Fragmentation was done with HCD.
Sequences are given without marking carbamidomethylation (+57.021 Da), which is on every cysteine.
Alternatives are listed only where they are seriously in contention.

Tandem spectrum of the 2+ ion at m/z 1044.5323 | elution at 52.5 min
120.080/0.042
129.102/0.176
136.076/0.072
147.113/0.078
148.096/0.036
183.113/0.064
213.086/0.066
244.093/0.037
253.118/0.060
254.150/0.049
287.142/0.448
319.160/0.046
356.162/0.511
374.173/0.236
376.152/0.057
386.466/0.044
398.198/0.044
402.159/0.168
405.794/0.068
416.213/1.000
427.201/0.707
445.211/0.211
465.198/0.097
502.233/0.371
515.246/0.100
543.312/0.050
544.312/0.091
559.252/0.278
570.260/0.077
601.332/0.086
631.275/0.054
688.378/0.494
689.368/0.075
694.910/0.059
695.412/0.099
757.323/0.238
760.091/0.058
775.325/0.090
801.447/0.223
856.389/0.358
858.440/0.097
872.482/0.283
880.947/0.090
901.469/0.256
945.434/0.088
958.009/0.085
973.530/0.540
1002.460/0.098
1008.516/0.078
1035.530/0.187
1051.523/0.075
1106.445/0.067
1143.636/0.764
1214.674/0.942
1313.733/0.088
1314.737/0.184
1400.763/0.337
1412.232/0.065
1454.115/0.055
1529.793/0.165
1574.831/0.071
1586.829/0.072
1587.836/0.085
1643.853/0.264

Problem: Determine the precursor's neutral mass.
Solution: Computed: 2087.050 Da. Method: (m/z − 1.00728) × 2.

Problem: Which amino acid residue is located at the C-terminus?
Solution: Lysine, symbol K.

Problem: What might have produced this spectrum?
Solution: (+42.01)-MISAGGESVAGITAISGKPGDK (99%)

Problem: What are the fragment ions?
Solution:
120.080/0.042 unassigned
129.102/0.176 y1-H2O+
136.076/0.072 unassigned
147.113/0.078 y1+
148.096/0.036 unassigned
183.113/0.064 unassigned
213.086/0.066 unassigned
244.093/0.037 int GGE
253.118/0.060 unassigned
254.150/0.049 unassigned
287.142/0.448 b2+
319.160/0.046 y3+
356.162/0.511 b3-H2O+
374.173/0.236 b3+
376.152/0.057 unassigned
386.466/0.044 unassigned
398.198/0.044 y4-H2O+
402.159/0.168 unassigned
405.794/0.068 unassigned
416.213/1.000 y4+
427.201/0.707 b4-H2O+
445.211/0.211 b4+
465.198/0.097 unassigned
502.233/0.371 b5+
515.246/0.100 unassigned
543.312/0.050 unassigned
544.312/0.091 y5+
559.252/0.278 b6+
570.260/0.077 unassigned
601.332/0.086 y6+
631.275/0.054 unassigned
688.378/0.494 unassigned
689.368/0.075 unassigned
694.910/0.059 unassigned
695.412/0.099 unassigned
757.323/0.238 b8-H2O+
760.091/0.058 unassigned
775.325/0.090 b8+
801.447/0.223 y8+
856.389/0.358 b9-H2O+
858.440/0.097 unassigned
872.482/0.283 y9+
880.947/0.090 unassigned
901.469/0.256 y20++
945.434/0.088 b10+
958.009/0.085 y21++
973.530/0.540 y10+
1002.460/0.098 b11+
1008.516/0.078 unassigned
1035.530/0.187 prec-H2O++
1051.523/0.075 unassigned
1106.445/0.067 unassigned
1143.636/0.764 y12+
1214.674/0.942 y13+
1313.733/0.088 y14+
1314.737/0.184 unassigned
1400.763/0.337 y15+
1412.232/0.065 unassigned
1454.115/0.055 unassigned
1529.793/0.165 unassigned
1574.831/0.071 unassigned
1586.829/0.072 y17+
1587.836/0.085 y17+ iso1
1643.853/0.264 y18+